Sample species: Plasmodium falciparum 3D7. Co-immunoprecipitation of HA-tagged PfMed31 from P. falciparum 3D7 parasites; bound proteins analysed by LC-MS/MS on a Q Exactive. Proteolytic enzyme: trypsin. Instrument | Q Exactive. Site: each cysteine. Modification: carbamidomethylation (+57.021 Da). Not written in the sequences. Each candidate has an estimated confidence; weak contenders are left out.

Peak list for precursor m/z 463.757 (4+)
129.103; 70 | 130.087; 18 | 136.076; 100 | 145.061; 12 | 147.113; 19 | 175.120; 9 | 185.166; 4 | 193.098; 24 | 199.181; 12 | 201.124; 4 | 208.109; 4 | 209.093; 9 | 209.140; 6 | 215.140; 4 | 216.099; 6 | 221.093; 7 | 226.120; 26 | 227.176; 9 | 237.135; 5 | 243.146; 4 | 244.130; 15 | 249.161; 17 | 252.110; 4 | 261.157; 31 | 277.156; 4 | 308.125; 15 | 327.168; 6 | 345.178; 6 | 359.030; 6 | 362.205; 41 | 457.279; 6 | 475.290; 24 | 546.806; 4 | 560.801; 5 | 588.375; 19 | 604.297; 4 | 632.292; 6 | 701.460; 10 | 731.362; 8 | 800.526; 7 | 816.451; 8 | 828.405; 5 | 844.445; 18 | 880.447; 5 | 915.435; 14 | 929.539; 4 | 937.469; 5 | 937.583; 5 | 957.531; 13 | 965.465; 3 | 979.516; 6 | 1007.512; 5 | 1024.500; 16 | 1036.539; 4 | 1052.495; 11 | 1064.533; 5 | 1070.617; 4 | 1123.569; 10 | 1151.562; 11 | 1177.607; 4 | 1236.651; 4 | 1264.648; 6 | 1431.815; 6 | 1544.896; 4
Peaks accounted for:
m/z 147.113: y1
m/z 261.157: y2
m/z 362.205: y3
m/z 475.290: y4
m/z 588.375: y5
m/z 701.460: y6
m/z 800.526: y7
m/z 937.583: y8
m/z 1431.815: y12
m/z 1544.896: y13
m/z 145.061: b2
m/z 308.125: b3
m/z 915.435: b8
m/z 1052.495: b9
m/z 1151.562: b10
m/z 1264.648: b11
m/z 129.103: y1-H2O
m/z 130.087: y1-NH3
m/z 243.146: y2-H2O
m/z 244.130: y2-NH3
m/z 345.178: y3-NH3
m/z 457.279: y4-H2O
m/z 844.445: b15-H2O^2
m/z 1024.500: a9
m/z 1123.569: a10
m/z 1236.651: a11
m/z 193.098: int(GY-CO)
m/z 199.181: int(IL-CO)
m/z 209.140: int(HV-CO)
m/z 215.140: int(LT)
m/z 216.099: int(TN)
m/z 221.093: int(GY)
m/z 227.176: int(IL)
m/z 237.135: int(HV)
m/z 249.161: int(YI-CO)
m/z 252.110: int(NH)
m/z 277.156: int(YI)
m/z 136.076: Imm-Y
Candidate: SGYIDKNHHVILLTNK, almost certain, 99%
Elemental formula: C83H134N24O24
Theoretical neutral mass: 1851.0003 Da
Explained intensity: 78%
Bond coverage: 11 of 15
Stretches of unproven order: S1-G2, D5-H8